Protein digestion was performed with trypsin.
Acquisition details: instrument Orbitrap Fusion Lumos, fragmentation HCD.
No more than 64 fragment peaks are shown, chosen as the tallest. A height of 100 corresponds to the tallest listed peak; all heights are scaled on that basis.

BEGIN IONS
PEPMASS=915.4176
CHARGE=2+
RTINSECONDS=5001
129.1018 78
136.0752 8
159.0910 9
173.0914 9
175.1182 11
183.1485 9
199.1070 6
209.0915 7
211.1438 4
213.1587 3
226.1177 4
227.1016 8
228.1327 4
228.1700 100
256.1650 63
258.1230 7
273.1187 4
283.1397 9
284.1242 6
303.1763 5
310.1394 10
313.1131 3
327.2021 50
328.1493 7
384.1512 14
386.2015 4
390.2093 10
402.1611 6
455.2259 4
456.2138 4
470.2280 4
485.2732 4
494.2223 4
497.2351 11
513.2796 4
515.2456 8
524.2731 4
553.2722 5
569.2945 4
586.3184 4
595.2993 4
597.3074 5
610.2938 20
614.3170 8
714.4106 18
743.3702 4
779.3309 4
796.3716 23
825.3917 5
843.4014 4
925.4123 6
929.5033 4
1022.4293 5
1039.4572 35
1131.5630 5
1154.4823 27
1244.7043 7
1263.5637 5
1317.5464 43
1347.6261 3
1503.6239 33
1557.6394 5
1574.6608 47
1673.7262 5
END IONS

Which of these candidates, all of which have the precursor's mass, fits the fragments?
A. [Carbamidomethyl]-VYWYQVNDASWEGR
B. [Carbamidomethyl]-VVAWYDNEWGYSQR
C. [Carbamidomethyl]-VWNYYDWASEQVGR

B, i.e. [Carbamidomethyl]-VVAWYDNEWGYSQR. A count of matched b and y ions gives 2 for A, 16 for B and 2 for C.

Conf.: 85%
Identified fragments: y_1 = 175.1182 | y_2 = 303.1763 | y_3 = 390.2093 | y_4 = 553.2722 | y_5 = 610.2938 | y_6 = 796.3716 | y_7 = 925.4123 | y_8 = 1039.4572 | y_9 = 1154.4823 | y_10 = 1317.5464 | y_11 = 1503.6239 | y_12 = 1574.6608 | y_13 = 1673.7262 | b_2 = 256.1650 | b_3 = 327.2021 | b_4 = 513.2796 | y_8-NH3 = 1022.4293 | y_12-NH3 = 1557.6394 | a_1 = 129.1018 | a_2 = 228.1700 | int(AW) = 258.1230 | Imm-Y = 136.0752 | Imm-W = 159.0910